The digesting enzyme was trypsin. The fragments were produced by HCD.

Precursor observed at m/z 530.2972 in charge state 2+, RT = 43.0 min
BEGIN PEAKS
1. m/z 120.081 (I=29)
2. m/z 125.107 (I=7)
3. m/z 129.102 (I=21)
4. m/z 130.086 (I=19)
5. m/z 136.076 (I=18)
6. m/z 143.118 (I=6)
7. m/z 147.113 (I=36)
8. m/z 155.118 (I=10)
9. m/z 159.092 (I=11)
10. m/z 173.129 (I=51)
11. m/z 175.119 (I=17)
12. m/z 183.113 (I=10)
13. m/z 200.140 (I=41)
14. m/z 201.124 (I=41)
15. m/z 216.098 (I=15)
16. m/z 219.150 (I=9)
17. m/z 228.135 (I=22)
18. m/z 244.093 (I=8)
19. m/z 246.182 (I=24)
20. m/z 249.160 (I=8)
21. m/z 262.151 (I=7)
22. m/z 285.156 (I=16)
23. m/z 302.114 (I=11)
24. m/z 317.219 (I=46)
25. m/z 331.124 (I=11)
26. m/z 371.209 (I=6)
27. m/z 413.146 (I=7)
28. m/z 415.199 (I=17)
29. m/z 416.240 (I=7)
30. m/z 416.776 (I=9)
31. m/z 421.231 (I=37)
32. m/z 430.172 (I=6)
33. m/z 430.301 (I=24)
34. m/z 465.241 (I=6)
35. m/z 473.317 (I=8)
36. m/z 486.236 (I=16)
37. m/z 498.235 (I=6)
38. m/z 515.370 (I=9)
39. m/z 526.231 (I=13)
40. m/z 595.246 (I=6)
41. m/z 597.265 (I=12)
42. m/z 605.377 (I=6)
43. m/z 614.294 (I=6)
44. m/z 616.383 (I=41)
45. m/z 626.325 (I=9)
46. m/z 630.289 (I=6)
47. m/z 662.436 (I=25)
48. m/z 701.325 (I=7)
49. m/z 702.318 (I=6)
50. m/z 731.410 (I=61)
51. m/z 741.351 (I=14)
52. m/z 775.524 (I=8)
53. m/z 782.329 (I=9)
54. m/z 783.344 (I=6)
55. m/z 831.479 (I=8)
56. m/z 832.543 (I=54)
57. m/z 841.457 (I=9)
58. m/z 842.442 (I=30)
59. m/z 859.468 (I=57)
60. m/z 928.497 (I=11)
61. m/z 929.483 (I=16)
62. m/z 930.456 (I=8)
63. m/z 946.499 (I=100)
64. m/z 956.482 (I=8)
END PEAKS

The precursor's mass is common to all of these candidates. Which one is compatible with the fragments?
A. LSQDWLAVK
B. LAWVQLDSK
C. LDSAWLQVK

A, LSQDWLAVK.

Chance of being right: 99%
Fragment ions: 147.113 is y1 | 246.182 is y2 | 317.219 is y3 | 430.301 is y4 | 616.383 is y5 | 731.410 is y6 | 859.468 is y7 | 946.499 is y8 | 201.124 is b2 | 630.289 is b5 | 129.102 is y1-H2O | 130.086 is y1-NH3 | 841.457 is y7-H2O | 842.442 is y7-NH3 | 421.231 is y7-H2O 2+ | 928.497 is y8-H2O | 465.241 is y8-NH3 2+ | 183.113 is b2-H2O | 173.129 is a2 | 216.098 is int SQ | 244.093 is int QD | 302.114 is int DW | 331.124 is int SQD | 371.209 is int WLA | 415.199 is int DWL | 430.172 is int QDW | 486.236 is int DWLA | 159.092 is imm(W)